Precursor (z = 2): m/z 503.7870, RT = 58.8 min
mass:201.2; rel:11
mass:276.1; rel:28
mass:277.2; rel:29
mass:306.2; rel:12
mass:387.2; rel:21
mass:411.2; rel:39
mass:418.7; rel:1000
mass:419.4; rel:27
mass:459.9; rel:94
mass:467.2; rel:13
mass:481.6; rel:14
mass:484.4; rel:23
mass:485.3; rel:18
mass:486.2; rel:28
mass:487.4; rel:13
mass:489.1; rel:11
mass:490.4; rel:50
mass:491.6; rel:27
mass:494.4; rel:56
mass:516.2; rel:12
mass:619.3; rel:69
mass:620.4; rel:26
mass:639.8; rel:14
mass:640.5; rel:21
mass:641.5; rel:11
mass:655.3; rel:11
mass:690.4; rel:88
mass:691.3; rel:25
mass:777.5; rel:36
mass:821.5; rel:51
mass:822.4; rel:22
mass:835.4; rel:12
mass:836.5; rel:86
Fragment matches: no ion series assigned
Call: not identified
Observed mass: 1005.559 Da

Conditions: Source species: Staphylococcus aureus subsp. aureus str. Newman. Digestion: trypsin. Precursors were fragmented using CID. MS2 resolution: low (0.5 m/z tolerance).